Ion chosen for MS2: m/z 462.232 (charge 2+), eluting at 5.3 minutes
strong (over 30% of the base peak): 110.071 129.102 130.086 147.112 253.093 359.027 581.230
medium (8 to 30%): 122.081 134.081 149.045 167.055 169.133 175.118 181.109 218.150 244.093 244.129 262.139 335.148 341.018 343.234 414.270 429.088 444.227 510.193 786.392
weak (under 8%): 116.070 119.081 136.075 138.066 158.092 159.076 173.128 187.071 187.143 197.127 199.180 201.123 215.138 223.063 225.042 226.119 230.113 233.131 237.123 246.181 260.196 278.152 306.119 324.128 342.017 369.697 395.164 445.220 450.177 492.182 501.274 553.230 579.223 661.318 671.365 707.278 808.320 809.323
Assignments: y1 +K 147.112 | y2 +V 246.181 | y3 +P 343.234 | y4 +A 414.270 | y7 +AAD 671.365 | y8 +D 786.392 | b2 +HD 253.093 | b3 +A 324.128 | b4 +A 395.164 | b5 +D 510.193 | b6 +A 581.230 | y1-H2O 129.102 | y1-NH3 130.086 | b3-H2O 306.119 | b5-H2O 492.182 | Imm-H 110.071
Assignment: HDAADAPVK - firm
Modifications: none
Elemental formula: C39H62N12O14
Calculated mass: 922.4508 Da
Residues the ladder does not order: none

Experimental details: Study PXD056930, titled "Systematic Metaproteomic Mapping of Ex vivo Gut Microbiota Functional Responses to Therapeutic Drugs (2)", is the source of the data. The peptides result from digestion with trypsin. The mass spectrometer used was Orbitrap Exploris 480, with HCD as the fragmentation method.